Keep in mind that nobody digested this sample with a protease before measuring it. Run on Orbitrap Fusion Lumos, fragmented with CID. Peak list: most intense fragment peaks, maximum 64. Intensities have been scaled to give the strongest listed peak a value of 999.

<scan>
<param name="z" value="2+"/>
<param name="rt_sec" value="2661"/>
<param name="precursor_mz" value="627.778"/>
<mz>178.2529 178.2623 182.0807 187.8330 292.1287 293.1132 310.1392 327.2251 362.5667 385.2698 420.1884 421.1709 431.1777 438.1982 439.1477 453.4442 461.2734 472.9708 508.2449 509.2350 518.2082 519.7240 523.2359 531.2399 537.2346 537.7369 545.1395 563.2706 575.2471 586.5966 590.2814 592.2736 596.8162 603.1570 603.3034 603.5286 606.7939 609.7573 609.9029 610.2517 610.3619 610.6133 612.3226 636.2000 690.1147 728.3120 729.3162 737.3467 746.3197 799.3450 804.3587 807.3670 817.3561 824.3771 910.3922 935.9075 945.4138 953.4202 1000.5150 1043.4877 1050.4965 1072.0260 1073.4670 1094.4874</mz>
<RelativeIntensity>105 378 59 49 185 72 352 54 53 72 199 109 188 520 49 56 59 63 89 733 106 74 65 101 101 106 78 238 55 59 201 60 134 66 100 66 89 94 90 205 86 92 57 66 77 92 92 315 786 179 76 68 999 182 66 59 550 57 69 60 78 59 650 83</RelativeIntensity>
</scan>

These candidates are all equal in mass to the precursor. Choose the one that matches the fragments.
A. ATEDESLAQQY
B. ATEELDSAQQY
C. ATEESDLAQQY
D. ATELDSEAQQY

C

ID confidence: 99%
Assignments:
* 182.0807 = y1+
* 292.1287 = y2-H2O+
* 293.1132 = y2-NH3+
* 310.1392 = y2+
* 420.1884 = y3-H2O+
* 421.1709 = y3-NH3+
* 431.1777 = b4+
* 438.1982 = y3+
* 509.2350 = y4+
* 518.2082 = b5+
* 728.3120 = b7-H2O+
* 737.3467 = y6+
* 746.3197 = b7+
* 799.3450 = b8-H2O+
* 817.3561 = b8+
* 824.3771 = y7+
* 945.4138 = b9+
* 953.4202 = y8+
* 1073.4670 = b10+